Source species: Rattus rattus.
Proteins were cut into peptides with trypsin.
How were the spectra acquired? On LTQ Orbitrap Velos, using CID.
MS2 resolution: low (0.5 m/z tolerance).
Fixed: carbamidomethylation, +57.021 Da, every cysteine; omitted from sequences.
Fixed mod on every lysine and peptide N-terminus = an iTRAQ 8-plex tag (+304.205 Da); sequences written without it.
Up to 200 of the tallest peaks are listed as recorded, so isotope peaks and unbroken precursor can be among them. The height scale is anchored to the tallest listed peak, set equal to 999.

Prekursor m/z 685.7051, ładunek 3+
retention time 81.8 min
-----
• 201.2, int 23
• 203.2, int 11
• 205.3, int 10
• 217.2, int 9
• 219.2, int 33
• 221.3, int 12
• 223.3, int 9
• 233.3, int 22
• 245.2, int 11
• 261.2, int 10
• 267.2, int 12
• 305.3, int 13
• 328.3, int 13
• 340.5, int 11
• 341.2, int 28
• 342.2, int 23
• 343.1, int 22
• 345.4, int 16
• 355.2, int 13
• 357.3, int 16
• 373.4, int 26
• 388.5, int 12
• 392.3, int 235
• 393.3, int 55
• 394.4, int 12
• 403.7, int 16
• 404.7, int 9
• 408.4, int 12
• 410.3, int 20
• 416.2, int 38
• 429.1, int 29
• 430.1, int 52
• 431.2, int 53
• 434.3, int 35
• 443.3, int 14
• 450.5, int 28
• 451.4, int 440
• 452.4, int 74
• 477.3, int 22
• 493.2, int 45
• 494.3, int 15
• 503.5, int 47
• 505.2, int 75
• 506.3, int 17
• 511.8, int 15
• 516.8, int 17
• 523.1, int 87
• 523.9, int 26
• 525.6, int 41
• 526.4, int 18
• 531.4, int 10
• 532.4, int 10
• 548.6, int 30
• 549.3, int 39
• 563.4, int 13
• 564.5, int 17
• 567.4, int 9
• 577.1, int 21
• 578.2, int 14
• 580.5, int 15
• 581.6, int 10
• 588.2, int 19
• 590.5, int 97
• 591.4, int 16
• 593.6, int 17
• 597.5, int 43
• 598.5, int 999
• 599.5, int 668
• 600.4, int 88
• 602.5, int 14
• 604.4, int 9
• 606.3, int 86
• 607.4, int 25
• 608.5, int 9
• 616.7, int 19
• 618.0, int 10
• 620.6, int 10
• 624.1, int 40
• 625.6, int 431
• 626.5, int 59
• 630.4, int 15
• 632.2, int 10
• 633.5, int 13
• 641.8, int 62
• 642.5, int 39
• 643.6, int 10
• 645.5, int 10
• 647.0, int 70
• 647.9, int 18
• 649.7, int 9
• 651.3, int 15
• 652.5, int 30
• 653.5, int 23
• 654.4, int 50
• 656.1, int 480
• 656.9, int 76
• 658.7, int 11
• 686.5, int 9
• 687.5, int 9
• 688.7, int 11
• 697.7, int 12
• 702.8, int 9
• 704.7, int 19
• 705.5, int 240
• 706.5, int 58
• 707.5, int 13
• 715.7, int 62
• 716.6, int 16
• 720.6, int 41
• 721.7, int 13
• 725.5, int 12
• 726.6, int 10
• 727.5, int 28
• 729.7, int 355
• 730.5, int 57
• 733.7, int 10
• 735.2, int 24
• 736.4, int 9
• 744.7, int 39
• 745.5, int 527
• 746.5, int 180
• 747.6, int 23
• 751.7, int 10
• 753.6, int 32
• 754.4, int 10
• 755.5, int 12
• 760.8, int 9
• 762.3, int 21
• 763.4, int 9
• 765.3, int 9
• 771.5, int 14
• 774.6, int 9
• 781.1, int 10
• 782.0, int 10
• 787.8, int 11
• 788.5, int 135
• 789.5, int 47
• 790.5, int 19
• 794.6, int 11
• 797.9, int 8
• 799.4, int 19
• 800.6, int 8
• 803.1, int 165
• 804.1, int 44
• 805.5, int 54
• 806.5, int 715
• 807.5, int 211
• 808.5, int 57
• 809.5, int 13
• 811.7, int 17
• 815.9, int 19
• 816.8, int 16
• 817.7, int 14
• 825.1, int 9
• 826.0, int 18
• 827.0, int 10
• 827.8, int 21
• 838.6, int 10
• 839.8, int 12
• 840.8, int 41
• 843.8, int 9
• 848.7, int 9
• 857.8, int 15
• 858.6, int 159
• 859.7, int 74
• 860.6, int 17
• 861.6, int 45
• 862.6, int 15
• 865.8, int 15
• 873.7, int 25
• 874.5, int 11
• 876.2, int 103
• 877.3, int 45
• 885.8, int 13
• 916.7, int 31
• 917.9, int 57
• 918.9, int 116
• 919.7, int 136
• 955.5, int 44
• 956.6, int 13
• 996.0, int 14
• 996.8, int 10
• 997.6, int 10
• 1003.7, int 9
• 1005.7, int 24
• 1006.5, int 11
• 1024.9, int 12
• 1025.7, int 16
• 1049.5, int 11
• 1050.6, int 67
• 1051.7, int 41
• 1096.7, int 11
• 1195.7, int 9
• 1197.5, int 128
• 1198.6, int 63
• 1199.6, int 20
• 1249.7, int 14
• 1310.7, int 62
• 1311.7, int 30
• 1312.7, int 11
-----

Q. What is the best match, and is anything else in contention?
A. EDGVTPFM[+15.9949]IFFK, probability 0.99

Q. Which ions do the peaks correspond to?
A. 598.5 = y2; 806.5 = b5; 745.5 = y3; 656.1 = b9^2+; 451.4 = y1; 625.6 = y7^2+; 729.7 = b10^2+; 705.5 = b4; 807.5 = b5 iso1; 746.5 = y3 iso1; 803.1 = b11^2+; 858.6 = y4; 788.5 = b5-H2O; 1197.5 = b8; 590.5 = b8-H2O^2+; 606.3 = b3; 859.7 = y4 iso1; 1050.6 = b7; 1198.6 = b8 iso1; 1310.7 = b9; 706.5 = b4 iso1; 789.5 = b5-H2O iso1; 1051.7 = b7 iso1; 549.3 = b2; 434.3 = b1; 1311.7 = b9 iso1; 727.5 = y3-H2O; 607.4 = b3 iso1; 1005.7 = y5; 1006.5 = y5 iso1